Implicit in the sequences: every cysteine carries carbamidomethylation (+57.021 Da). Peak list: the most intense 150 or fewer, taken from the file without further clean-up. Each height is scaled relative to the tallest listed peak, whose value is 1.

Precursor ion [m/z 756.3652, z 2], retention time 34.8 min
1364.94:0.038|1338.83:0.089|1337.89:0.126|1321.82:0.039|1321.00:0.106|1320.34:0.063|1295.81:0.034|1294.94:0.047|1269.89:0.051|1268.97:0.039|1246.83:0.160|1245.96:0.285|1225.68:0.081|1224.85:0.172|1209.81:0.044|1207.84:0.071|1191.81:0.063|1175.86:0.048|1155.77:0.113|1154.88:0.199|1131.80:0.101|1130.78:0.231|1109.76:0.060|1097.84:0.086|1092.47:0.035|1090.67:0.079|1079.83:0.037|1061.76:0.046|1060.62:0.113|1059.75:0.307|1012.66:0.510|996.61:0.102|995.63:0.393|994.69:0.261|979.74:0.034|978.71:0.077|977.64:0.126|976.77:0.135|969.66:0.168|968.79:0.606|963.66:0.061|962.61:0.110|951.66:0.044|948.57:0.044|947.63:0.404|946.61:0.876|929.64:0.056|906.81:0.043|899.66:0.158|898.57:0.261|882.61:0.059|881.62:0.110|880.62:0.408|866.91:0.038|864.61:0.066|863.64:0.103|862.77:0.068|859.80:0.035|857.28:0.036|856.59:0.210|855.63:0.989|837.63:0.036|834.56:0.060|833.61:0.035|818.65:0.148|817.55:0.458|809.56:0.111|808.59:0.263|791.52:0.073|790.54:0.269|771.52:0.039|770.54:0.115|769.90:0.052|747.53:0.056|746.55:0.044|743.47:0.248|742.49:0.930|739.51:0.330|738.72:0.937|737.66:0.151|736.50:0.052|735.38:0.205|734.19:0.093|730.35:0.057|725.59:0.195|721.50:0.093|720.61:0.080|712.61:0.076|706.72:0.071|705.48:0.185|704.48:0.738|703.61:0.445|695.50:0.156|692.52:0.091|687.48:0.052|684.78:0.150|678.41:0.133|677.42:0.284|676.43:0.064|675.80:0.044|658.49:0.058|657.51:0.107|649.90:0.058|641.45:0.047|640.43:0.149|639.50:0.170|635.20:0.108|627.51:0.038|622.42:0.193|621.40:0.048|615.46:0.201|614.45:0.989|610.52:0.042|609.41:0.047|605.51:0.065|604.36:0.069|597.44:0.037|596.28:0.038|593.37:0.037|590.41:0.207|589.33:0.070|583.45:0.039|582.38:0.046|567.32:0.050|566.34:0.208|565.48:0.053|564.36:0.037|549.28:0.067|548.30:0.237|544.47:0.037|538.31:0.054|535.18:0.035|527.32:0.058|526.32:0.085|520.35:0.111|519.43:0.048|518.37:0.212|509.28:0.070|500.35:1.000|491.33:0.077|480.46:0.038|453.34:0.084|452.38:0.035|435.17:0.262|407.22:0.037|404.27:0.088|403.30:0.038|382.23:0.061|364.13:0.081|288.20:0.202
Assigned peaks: y7 at 946.61; y5 at 704.48; y6 at 817.55; y7+i at 947.63; y8 at 1059.75; b6-18 at 677.42; b7-18 at 790.54; b7 at 808.59; b8 at 994.69; y9 at 1130.78; y4 at 518.37; b5 at 566.34; y5+i at 705.48; b6 at 695.50; y6+i at 818.65; b6-18+i at 678.41; b11 at 1337.89; y8+i at 1060.62; b7+i at 809.56; y9+i at 1131.80; b11+i at 1338.83; y3 at 404.27; b4 at 453.34; b9-18 at 1090.67; b7-18+i at 791.52; b3 at 382.23; y7-17 at 929.64; y5-17 at 687.48; b5+i at 567.32; y4+i at 519.43; b10 at 1209.81
Sequence: EHDAIEIWNTQR
ID confidence: 99%
Other possibilities: nothing close
Modifications: none; Molecular formula: C65H98N20O22; Monoisotopic mass: 1510.7165 Da; Bonds covered: 9 of 11; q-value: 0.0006; From protein: Glycerol kinase (glpK, Q6MTY7); Residues: 48-59; Measured neutral mass: 1510.716 Da; Specificity: one end was not made by the enzyme

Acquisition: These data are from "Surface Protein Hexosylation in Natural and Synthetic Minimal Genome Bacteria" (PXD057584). Species listed for the study: Mycoplasmoides genitalium G37 and Mycoplasma mycoides subsp. capri str. GM12. Sample details: strain: JCVI-Syn3A; material: membrane-enriched cell fraction; genotype: synthetic minimal genome; medium: SP4 medium with 3 mg/mL maltose; time: stationary phase; extract: trypsin/Lys-C digest, C18 cleanup. The digesting enzyme was trypsin. Measurements were performed with LTQ Orbitrap Velos Pro as the instrument. Low-resolution MS/MS; allow 0.5 m/z on fragment masses.